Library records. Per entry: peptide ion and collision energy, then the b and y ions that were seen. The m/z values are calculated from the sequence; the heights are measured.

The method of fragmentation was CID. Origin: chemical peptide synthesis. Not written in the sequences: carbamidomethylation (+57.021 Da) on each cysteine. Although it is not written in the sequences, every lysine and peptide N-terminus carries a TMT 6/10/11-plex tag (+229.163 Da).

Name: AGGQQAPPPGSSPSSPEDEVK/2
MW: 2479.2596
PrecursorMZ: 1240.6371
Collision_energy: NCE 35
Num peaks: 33
376.276 4 y1
415.250 2 b3
475.344 4 y2
543.309 12 b4
604.387 14 y3
671.367 44 b5
719.414 5 y4
724.359 2 y12++
742.405 83 b6
772.886 1 y13++
821.412 4 y14++
839.457 9 b7
869.938 16 y15++
936.510 2 b8
945.509 16 y6
1032.541 6 y7
1033.563 2 b9
1090.584 4 b10
1119.573 3 y8
1177.616 7 b11
1216.626 23 y9
1264.648 9 b12
1303.658 9 y10
1390.690 5 y11
1447.711 5 y12
1448.733 5 b14
1535.765 7 b15
1544.764 15 y13
1641.817 16 y14
1738.870 100 y15
1761.860 2 b17
1809.907 7 y16
1876.887 12 b18

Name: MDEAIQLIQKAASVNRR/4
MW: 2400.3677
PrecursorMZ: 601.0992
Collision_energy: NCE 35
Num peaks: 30
175.119 4 y1
316.185 2 y5++
361.211 2 b1
387.222 2 y7++
420.256 4 y9+++
445.263 2 y3
457.951 18 y10+++
476.238 26 b2
495.646 18 y11+++
538.332 36 y12+++
544.331 6 y4
565.851 16 y8++
576.026 20 y13+++
605.280 12 b3
629.881 40 y9++
631.363 14 y5
642.720 46 y15+++
676.317 100 b4
681.062 10 y16+++
686.423 70 y10++
702.401 6 y6
742.965 64 y11++
773.438 6 y7
789.401 42 b5
806.994 34 y12++
850.495 4 b11++
863.536 4 y13++
917.460 30 b6
1030.544 12 b7
1036.085 4 b15++

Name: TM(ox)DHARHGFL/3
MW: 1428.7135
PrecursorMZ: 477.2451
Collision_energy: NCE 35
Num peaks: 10
279.170 5 y2
365.673 16 b4++
401.192 5 b5++
419.228 100 y7++
547.772 14 b7++
576.283 21 b8++
593.280 28 b3
629.352 9 y5
649.817 30 b9++
700.389 14 y6

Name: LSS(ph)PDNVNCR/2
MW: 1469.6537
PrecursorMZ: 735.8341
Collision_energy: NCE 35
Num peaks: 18
335.150 3 y2
343.254 10 b1
430.286 5 b2
449.193 7 y3
521.195 1 y8++
548.261 9 y4
564.711 2 y9++
597.285 4 b3
662.304 69 y5
694.337 5 b4
809.364 33 b5
874.384 100 y7
923.407 5 b6
1022.476 6 b7
1041.382 2 y8
1128.414 3 y9
1136.519 3 b8
1296.549 3 b9

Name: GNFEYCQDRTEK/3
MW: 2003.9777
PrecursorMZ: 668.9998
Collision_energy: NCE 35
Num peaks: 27
287.192 3 b1
303.687 3 y3++
376.276 36 y1
381.737 100 y4++
401.235 6 b2
439.251 4 y5++
503.280 6 y6++
505.318 21 y2
548.303 13 b3
583.295 7 y7++
606.366 33 y3
664.827 5 y8++
677.346 36 b4
700.317 15 b9++
729.348 9 y9++
750.841 3 b10++
762.467 11 y4
802.882 12 y10++
815.362 28 b11++
840.409 26 b5
859.904 18 y11++
877.494 1 y5
1000.440 9 b6
1128.498 4 b7
1165.583 1 y7
1243.525 30 b8
1328.647 1 y8